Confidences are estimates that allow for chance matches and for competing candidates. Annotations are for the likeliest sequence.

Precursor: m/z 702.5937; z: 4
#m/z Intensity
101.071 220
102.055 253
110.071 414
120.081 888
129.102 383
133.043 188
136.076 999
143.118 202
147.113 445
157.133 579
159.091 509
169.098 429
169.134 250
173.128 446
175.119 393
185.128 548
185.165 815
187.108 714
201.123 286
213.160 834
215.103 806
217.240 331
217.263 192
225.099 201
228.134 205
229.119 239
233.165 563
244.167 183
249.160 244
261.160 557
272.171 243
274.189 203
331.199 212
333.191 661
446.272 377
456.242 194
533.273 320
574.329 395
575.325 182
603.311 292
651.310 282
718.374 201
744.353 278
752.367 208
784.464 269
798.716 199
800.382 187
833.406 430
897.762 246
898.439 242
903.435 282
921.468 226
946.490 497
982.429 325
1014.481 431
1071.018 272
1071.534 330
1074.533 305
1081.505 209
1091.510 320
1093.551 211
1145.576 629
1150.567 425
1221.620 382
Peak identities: 147.113 is y1 +K | 333.191 is y2 +W | 533.273 is y4 +AE | 800.382 is y15^2+ | 921.468 is y17^2+ +EL | 1014.481 is y19^2+ +AD | 1071.018 is y20^2+ +L | 903.435 is y25^3+ | 215.103 is b2 +VD | 1081.505 is b21^2+ | 129.102 is y1-H2O | 833.406 is b8-H2O | 187.108 is a2 | 102.055 is imm E | 110.071 is imm H | 159.091 is imm W
Top candidate: VDTVN(+0.98)HLADELINSGHSDAATIAEWK - 75%

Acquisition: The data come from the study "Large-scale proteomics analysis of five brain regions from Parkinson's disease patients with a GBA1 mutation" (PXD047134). The analysed material came from Homo sapiens. Tissue lysed in 5% SDS, S-Trap digestion with trypsin, nanoUPLC C18 (T3 HSS) 150 min gradient, Q Exactive HFX, data-dependent acquisition Top20. Conditions of this sample: material: brain tissue; clinical group: control. The peptides come from proteins digested with trypsin. The method of fragmentation was HCD.